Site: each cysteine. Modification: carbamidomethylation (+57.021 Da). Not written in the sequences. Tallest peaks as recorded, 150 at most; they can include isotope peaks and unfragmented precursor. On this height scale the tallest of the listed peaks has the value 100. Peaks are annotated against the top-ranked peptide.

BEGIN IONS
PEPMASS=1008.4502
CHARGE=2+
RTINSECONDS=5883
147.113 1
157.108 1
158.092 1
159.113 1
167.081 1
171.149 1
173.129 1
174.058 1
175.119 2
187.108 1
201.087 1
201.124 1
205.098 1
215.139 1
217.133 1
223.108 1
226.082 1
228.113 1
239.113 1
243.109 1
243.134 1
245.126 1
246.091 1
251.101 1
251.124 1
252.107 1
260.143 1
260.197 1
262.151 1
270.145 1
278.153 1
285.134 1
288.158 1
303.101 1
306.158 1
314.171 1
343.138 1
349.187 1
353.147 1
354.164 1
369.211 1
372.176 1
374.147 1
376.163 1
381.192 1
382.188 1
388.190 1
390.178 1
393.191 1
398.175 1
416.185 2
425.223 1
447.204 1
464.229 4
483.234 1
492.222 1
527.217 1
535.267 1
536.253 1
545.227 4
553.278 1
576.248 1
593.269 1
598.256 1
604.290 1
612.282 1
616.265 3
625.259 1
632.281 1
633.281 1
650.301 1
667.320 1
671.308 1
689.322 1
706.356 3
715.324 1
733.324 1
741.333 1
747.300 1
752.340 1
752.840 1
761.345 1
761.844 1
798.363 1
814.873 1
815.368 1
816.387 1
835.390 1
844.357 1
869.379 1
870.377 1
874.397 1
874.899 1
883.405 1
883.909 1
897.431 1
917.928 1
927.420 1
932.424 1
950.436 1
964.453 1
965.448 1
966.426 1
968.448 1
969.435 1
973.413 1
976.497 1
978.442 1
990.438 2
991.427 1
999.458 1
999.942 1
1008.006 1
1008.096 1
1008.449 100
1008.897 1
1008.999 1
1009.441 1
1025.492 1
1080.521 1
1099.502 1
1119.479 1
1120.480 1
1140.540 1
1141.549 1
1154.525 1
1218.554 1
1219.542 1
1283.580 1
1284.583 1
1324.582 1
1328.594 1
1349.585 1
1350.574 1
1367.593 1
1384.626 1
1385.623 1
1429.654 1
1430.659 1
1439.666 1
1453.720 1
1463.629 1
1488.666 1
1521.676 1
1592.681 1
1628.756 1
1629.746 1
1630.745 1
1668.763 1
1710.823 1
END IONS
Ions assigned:
147.113 → y1+ +K
278.153 → y2+ +M
425.223 → y3+ +F
553.278 → y4+ +Q
667.320 → y5+ +N
798.363 → y6+ +M
897.431 → y7+ +V
1025.492 → y8+ +Q
1154.525 → y9+ +E
1283.580 → y10+ +E
1384.626 → y11+ +T
1521.676 → y12+ +H
761.345 → y12++
1668.763 → y13+ +F
883.405 → y14++ +P
251.101 → b2+ +YS
632.281 → b5+ +PFH
733.324 → b6+ +T
991.427 → b8+ +EE
1119.479 → b9+ +Q
1218.554 → b10+ +V
1349.585 → b11+ +M
1463.629 → b12+ +N
260.143 → y2-H2O+
535.267 → y4-H2O+
536.253 → y4-NH3+
650.301 → y5-NH3+
1367.593 → y11-NH3+
752.340 → y12-H2O++
874.397 → y14-H2O++
917.928 → y15-H2O++
715.324 → b6-H2O+
844.357 → b7-H2O+
973.413 → b8-H2O+
223.108 → a2+
604.290 → a5+
999.458 → precursor-H2O++
999.942 → precursor-NH3++
1008.449 → precursor++
374.147 → int. MNQ
382.188 → int. PFH
390.178 → int. NQF
483.234 → int. PFHT
612.282 → int. PFHTE
633.281 → b5+ isotope
752.840 → y12-H2O++ isotope
761.844 → y12++ isotope
874.899 → y14-H2O++ isotope
883.909 → y14++ isotope
1120.480 → b9+ isotope
1284.583 → y10+ isotope
1385.623 → y11+ isotope
Leading candidate: YSPFHTEEQVMNQFMK - 99%
Modifications: none
Chemical formula: C90H130N22O27S2
Calculated mass: 2014.8917 Da
Share of listed intensity explained: 73%
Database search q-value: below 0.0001
From protein: ATPase MORC2A (Morc2a, Q69ZX6)
Taxon: Mus musculus
Residues whose order the peaks leave open: Y1-S2

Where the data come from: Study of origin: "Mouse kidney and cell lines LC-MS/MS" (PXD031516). The origin of the sample is Mus musculus. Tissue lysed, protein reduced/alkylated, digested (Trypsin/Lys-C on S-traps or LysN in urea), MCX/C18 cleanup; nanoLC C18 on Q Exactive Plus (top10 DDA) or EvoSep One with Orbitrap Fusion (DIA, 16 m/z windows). Sample conditions: genotype: wild type. Enzyme used for proteolysis: trypsin. Fragmentation technique: HCD.